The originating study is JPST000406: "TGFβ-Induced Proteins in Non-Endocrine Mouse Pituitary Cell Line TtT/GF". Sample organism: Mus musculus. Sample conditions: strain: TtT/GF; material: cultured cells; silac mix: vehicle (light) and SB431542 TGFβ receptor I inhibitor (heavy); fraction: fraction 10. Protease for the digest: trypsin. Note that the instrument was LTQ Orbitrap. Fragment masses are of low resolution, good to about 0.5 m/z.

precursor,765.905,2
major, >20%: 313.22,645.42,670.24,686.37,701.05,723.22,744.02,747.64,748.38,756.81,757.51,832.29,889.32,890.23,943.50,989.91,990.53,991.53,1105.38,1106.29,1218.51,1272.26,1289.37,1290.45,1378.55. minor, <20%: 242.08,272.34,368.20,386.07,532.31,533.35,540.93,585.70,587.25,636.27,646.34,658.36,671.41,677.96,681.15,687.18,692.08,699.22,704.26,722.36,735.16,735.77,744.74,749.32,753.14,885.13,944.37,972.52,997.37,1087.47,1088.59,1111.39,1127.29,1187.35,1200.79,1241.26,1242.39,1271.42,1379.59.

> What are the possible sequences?
LQALDTGWNELHK[Label:13C(6)] (prob. 0.99)

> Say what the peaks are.
y11^2+ at 645.42 | y11 at 1289.37 | precursor-H2O^2+ at 756.81 | y9 at 1105.38 | y8 at 990.53 | y7 at 889.32 | y11 iso1 at 1290.45 | y8 iso1 at 991.53 | y6 at 832.29 | y10 at 1218.51 | y9 iso1 at 1106.29 | y7 iso1 at 890.23 | b12 at 1378.55 | b7 at 699.22 | b10-NH3 at 1111.39 | b12 iso1 at 1379.59 | b2 at 242.08 | y4 at 532.31

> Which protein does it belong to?
Spectrin beta chain, non-erythrocytic 1 (Sptbn1, Q62261), residues 1144 to 1156.